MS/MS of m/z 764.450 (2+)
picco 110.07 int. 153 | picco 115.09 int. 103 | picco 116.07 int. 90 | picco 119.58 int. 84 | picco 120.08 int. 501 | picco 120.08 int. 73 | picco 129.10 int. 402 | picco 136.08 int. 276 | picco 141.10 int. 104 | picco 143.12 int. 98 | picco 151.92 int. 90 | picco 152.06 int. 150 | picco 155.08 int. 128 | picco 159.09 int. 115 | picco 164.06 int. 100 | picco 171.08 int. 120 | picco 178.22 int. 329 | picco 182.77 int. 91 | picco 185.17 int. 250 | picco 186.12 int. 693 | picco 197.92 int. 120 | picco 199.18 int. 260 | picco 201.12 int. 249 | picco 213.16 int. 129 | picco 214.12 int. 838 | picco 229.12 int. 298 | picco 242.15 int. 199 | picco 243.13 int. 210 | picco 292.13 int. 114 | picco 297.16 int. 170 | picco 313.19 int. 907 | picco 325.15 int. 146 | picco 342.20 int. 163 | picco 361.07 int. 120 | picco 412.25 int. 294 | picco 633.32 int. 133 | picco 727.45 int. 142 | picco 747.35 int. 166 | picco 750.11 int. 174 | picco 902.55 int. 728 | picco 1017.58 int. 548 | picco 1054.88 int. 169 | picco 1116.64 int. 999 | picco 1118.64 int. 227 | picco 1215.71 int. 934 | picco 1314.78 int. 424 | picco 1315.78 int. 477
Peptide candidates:
- NVVVVDGVRTPFLL (0.90)
Explained intensity: 57% | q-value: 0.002 | Protein: Trifunctional enzyme subunit beta, mitochondrial (HADHB, P55084) | Location: 53-66 | Measured neutral mass: 1526.885 Da
Annotated peaks:
1116.64,y10
1215.71,y11
313.19,b3
214.12,b2
902.55,y8
186.12,a2
1017.58,y9
120.08,imm. F
1315.78,y12 iso1
1314.78,y12
412.25,b4
1118.64,b11-H2O

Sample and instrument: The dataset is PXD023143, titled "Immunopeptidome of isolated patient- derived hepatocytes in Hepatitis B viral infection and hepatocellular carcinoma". Biological source: Homo sapiens. Enzyme: none (no digestion step). Precursors were fragmented using HCD; instrument: Orbitrap Fusion Lumos.